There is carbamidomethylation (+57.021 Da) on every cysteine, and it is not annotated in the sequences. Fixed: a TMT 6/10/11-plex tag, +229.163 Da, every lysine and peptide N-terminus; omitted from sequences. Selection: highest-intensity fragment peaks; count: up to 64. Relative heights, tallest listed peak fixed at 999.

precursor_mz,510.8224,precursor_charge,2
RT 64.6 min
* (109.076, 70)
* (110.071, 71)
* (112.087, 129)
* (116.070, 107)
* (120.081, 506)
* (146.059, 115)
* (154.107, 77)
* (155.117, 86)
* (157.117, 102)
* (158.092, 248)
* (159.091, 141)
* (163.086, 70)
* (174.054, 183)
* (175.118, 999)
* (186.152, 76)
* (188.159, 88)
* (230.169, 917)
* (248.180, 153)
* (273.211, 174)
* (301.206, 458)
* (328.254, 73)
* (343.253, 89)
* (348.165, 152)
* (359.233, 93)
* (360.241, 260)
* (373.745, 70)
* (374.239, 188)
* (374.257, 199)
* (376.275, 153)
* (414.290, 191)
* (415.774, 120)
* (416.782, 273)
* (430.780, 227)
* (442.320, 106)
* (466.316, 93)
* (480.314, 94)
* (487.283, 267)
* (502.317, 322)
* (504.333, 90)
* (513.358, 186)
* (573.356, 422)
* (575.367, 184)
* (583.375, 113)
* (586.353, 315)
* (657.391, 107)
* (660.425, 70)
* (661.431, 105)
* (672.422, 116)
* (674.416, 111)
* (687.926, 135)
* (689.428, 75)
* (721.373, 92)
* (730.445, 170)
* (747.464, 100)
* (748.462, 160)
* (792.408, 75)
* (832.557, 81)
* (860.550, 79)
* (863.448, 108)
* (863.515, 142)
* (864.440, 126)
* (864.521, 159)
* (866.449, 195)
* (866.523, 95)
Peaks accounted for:
112.09 imm(R-NH3)
120.08 imm(F)
158.09 y(1)-NH3
175.12 y(1)
230.17 cleaved tag
273.21 a(1)
301.21 b(1)
414.29 b(2)
513.36 b(3)
660.43 b(4)
747.46 b(5)
Plausible peptides: {"ALVFSVR": "high, 95%"}
Calculated monoisotopic mass: 1019.6331 Da
Precursor error: -2.7 ppm
Source protein: Poly(A) RNA polymerase, mitochondrial (Mtpap, Q9D0D3)
Observed mass: 1019.630 Da
Order not shown by the fragments: none

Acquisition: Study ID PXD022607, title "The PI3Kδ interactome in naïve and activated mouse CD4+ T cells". Sample from Mus musculus. Experimental condition: material: CD4+ T cell blasts; extract: streptavidin affinity purification; mixed: p110δ-AviTag vs control pull-down, unstimulated vs TCR-stimulated. enzyme=trypsin. Note that the data were acquired on Q Exactive Plus with HCD fragmentation.